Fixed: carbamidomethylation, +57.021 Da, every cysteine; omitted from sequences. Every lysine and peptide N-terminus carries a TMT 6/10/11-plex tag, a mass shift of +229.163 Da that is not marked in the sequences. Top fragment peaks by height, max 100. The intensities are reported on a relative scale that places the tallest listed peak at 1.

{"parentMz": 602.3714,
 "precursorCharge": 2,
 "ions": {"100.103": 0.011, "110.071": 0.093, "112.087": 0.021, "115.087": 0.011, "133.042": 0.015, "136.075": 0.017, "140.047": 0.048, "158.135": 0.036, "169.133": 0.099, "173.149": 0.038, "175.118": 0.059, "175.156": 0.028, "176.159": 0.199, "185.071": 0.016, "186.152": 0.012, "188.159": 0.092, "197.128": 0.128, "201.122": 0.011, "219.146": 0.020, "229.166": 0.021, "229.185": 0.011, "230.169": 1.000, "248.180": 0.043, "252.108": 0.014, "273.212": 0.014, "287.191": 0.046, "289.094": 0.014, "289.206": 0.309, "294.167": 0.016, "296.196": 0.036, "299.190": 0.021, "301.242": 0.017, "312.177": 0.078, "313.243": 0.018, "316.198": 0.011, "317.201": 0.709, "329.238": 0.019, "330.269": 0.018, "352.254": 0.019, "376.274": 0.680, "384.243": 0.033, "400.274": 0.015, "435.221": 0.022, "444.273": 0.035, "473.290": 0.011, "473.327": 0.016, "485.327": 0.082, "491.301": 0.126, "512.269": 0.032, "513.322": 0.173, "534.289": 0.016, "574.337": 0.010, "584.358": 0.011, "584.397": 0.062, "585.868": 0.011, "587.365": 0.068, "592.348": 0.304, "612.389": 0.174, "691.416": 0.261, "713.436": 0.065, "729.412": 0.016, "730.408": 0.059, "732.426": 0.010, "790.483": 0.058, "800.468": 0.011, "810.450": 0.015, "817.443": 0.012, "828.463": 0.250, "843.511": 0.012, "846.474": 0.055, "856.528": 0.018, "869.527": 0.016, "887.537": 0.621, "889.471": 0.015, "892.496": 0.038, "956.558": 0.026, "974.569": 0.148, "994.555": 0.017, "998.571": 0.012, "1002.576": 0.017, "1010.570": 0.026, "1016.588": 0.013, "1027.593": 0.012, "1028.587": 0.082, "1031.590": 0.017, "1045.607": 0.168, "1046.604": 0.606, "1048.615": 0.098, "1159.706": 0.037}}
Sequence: SPVVTDK, probability 99%
Modifications: only the fixed ones; From protein: K Homology domain-containing protein (NEMVEDRAFT_v1g236828, A7S1C6); Position in protein: 320-326; Measured neutral mass: 1202.728 Da
Marked peaks: 376.274 -> y1, 491.301 -> y2, 592.348 -> y3, 691.416 -> y4, 790.483 -> y5, 887.537 -> y6, 444.273 -> y6(2+), 317.201 -> b1, 513.322 -> b3, 612.389 -> b4, 713.436 -> b5, 828.463 -> b6, 473.290 -> y2-H2O, 574.337 -> y3-H2O, 869.527 -> y6-H2O, 810.450 -> b6-H2O, 289.206 -> a1, 485.327 -> a3, 584.397 -> a4, 800.468 -> a6, 169.133 -> PV-CO internal, 197.128 -> PV internal, 201.122 -> VT internal, 296.196 -> PVV internal, 512.269 -> PVVTD internal, 230.169 -> intact tag

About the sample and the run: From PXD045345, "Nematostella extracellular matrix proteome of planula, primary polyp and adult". Organism(s): Nematostella vectensis. Sample conditions: material: decellularized mesoglea (extracellular matrix). The digestion used trypsin. Acquisition instrument: Q Exactive.